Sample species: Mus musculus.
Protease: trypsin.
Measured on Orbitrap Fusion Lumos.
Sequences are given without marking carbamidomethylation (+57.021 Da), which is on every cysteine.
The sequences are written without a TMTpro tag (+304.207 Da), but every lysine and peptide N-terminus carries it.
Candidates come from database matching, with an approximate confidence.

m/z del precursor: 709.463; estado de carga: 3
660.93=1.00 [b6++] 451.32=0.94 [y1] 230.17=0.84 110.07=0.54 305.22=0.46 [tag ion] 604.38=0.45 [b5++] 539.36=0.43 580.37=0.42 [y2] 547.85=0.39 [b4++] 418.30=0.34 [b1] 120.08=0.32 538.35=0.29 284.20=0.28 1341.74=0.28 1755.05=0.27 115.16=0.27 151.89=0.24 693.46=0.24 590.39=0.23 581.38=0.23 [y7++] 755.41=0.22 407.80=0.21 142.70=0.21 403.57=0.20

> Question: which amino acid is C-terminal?
K, lysine.

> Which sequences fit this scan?
#1 LKDEILLIEK, firm, 99%

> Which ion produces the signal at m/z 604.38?
The m/z 604.38 peak is b5++, meaning the first 5 residues (LKDEI), charge 2+.

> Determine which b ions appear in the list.
b1, b4, b5 and b6.

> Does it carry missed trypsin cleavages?
1, namely after K2.